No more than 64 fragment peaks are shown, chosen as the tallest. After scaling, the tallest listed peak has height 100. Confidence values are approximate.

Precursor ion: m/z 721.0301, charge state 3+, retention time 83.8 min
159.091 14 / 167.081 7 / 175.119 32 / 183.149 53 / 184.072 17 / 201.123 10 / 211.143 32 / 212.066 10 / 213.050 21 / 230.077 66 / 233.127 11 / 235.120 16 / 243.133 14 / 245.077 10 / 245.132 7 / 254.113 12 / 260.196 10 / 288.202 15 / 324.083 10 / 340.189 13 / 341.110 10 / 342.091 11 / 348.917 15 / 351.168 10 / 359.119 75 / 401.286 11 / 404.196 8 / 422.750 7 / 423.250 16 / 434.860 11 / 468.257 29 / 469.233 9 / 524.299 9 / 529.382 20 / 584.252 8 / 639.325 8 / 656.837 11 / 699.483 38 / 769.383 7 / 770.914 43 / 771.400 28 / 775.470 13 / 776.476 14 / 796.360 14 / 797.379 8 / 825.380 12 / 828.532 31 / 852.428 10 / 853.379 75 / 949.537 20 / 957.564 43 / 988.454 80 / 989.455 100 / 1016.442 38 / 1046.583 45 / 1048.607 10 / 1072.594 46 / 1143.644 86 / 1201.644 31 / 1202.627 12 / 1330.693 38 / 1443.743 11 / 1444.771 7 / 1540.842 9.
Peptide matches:
1. NDEVYPLEEDEEGLKILR [secure, 99%]
PTMs: none
Elemental formula: C94H149N23O35
Calculated mass: 2160.0586 Da
Explained intensity: 39%
Cleavages seen: 14 of 17
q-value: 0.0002
Protein's organism: Priestia megaterium
Neutral mass: 2160.068 Da
Residues whose order the peaks leave open: N1-D2, V4-Y5, G13-L14
Peaks accounted for:
159.091 14 (?) / 167.081 7 (?) / 175.119 32 (y1) / 183.149 53 (?) / 184.072 17 (?) / 201.123 10 (?) / 211.143 32 (?) / 212.066 10 (b2-H2O) / 213.050 21 (b2-NH3) / 230.077 66 (b2) / 233.127 11 (?) / 235.120 16 (?) / 243.133 14 (?) / 245.077 10 (?) / 245.132 7 (?) / 254.113 12 (?) / 260.196 10 (?) / 288.202 15 (y2) / 324.083 10 (?) / 340.189 13 (PLE internal) / 341.110 10 (b3-H2O) / 342.091 11 (b3-NH3) / 348.917 15 (?) / 351.168 10 (?) / 359.119 75 (b3) / 401.286 11 (y3) / 404.196 8 (?) / 422.750 7 (?) / 423.250 16 (?) / 434.860 11 (?) / 468.257 29 (?) / 469.233 9 (?) / 524.299 9 (?) / 529.382 20 (y4) / 584.252 8 (PLEED internal) / 639.325 8 (?) / 656.837 11 (y11-H2O 2+) / 699.483 38 (y6) / 769.383 7 (?) / 770.914 43 (y13 2+) / 771.400 28 (?) / 775.470 13 (?) / 776.476 14 (?) / 796.360 14 (?) / 797.379 8 (?) / 825.380 12 (?) / 828.532 31 (y7) / 852.428 10 (?) / 853.379 75 (?) / 949.537 20 (?) / 957.564 43 (y8) / 988.454 80 (?) / 989.455 100 (?) / 1016.442 38 (?) / 1046.583 45 (?) / 1048.607 10 (?) / 1072.594 46 (y9) / 1143.644 86 (?) / 1201.644 31 (y10) / 1202.627 12 (?) / 1330.693 38 (y11) / 1443.743 11 (y12) / 1444.771 7 (?) / 1540.842 9 (y13).

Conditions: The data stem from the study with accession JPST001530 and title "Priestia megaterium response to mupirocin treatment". This sample is of Priestia megaterium NBRC 15308 = ATCC 14581 origin. The sample: strain: NBRC 15308 (ATCC 14581). Enzymatic digestion was performed using trypsin. The peptides were measured on Q Exactive.